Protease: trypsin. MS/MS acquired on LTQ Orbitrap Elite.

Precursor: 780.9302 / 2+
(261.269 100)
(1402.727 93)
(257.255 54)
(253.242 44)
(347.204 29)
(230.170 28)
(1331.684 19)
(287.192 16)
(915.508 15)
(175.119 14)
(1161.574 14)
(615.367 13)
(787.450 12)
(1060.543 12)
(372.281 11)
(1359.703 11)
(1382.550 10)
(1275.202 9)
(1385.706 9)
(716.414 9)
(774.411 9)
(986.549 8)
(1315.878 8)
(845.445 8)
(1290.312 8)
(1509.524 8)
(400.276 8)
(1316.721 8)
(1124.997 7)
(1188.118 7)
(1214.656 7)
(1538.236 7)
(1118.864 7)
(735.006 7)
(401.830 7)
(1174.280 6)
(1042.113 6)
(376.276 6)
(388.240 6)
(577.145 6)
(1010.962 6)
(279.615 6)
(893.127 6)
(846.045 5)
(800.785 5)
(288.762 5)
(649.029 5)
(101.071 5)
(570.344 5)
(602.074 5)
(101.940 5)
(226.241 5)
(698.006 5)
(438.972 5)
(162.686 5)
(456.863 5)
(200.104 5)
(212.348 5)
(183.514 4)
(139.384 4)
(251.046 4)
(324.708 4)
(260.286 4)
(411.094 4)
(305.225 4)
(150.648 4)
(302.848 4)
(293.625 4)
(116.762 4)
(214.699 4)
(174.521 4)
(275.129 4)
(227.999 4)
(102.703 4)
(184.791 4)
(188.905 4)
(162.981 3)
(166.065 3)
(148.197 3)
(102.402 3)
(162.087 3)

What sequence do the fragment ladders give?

Precursor at m/z 780.9302 and 2+, hence neutral mass 1559.846 Da.

y fragments, read from the C-terminus, starting with one water and one proton (19.018):
y1 175.119: +156.101 = R
y3 347.204: +172.085 = tentatively A + T, order unknown
y(n) 774.411: +427.207 = an unread stretch
y(n) 845.445: +71.034 = A
y(n) 1060.543: +215.098 = tentatively N + T, or Q + S, order unknown
Difference between MH+ and the last y ion: 500.31 = tentatively D + R, after taking off the terminal +229.16, order unknown

Reading the b ions from the N-terminus, with a proton (1.007) as the start:
b1 287.192: +286.185 = G with the terminal +229.16
b2 400.276: +113.084 = L/I
b4 615.367: +215.091 = tentatively N + T, or Q + S, order unknown
b5 716.414: +101.047 = T
b6 787.450: +71.036 = A
b7 915.508: +128.058 = Q
b8 986.549: +71.041 = A
b10 1214.656: +228.107 = tentatively D + L/I, or E + V, or M + P, order unknown
Gap between the last b ion and the whole peptide (MH+, less water): 328.19 = an unread stretch

Given the precursor mass, the b ion at 400.276 and the y ion at 1060.543 break bonds that are 101.04 apart: T
Given the precursor mass, the b ion at 615.367 and the y ion at 1060.543 break bonds that are 114.05 apart: N

The steps fix (tmt)-GLTNTAQA(228.107 Da)(172.085 Da)R, where a mass stands for residues that they leave open. Leu and Ile weigh the same, so both are written L.

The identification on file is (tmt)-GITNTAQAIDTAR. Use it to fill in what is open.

228.107 Da is ID, whose residues add up to 228.111.
172.085 Da is TA, whose residues add up to 172.085.
Calculated mass 1559.847 Da; observed 1559.846 Da.

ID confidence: near certain
Assignments: 175.119 y1; 347.204 y3; 774.411 y7; 845.445 y8; 1060.543 y10; 287.192 b1; 400.276 b2; 615.367 b4; 716.414 b5; 787.450 b6; 915.508 b7; 986.549 b8; 1214.656 b10; 372.281 a2; 101.071 immonium Q; 230.170 cleaved tag